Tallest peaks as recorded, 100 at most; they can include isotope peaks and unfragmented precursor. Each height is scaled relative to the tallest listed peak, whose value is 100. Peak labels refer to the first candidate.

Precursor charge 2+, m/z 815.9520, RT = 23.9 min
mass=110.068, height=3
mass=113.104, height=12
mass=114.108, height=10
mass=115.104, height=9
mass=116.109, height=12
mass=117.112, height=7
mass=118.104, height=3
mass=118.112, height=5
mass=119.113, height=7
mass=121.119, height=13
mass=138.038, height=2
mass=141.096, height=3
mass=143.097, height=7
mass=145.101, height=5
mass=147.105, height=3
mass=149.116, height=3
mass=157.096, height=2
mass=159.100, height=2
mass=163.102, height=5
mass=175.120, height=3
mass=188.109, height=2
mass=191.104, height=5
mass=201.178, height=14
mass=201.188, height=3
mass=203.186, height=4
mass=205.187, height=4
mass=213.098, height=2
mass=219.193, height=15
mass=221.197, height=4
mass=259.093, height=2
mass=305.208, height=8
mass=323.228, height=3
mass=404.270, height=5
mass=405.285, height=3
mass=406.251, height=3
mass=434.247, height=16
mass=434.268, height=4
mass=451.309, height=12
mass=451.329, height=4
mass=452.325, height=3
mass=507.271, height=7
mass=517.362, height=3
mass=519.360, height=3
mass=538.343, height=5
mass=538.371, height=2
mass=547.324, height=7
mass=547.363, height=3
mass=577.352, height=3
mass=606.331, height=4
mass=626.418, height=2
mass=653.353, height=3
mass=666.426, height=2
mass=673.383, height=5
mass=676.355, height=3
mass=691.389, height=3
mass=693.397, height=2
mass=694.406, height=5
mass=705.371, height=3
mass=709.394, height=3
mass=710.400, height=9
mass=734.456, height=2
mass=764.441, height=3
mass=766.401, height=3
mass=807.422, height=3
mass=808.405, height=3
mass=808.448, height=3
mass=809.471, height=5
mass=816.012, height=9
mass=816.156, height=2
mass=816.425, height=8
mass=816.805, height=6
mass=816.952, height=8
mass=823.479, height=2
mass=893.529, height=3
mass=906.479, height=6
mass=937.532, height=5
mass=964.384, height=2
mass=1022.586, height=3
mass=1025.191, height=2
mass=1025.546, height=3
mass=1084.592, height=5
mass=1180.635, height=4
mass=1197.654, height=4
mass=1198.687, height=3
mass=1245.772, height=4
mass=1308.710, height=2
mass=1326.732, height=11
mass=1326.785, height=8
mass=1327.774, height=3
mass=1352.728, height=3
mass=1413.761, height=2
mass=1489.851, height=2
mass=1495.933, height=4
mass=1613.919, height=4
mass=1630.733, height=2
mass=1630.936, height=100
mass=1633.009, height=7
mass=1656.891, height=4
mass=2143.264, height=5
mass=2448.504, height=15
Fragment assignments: 451.309 y1 +K(+304.21); 710.400 y4 +SGD; 823.479 y5 +I; 937.532 y6 +N; 1084.592 y7 +F; 1197.654 y8 +I; 434.247 b1 +(+304.21)-E; 694.406 b3 +IF; 808.448 b4 +N; 606.331 y3-NH3; 1180.635 y8-NH3; 406.251 a1; 113.104 tag reporter; 114.108 tag reporter; 115.104 tag reporter; 116.109 tag reporter; 117.112 tag reporter; 118.104 tag reporter; 118.112 tag reporter; 119.113 tag reporter; 121.119 tag reporter
Candidate: (+304.21)-EIFNISGDK(+304.21)
How sure: highly likely
Competing matches: none found
Modified residues: an iTRAQ 8-plex tag on the N-terminus and an iTRAQ 8-plex tag on K9
Molecular formula: C59[13C]14H119N17[15N]2O22
Mass error: -18.0 ppm
Matched intensity: 25%
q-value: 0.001
Observed mass: 1629.889 Da

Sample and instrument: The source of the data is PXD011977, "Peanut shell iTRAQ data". Species: Arachis hypogaea. Digest: trypsin. Measured on TripleTOF 5600.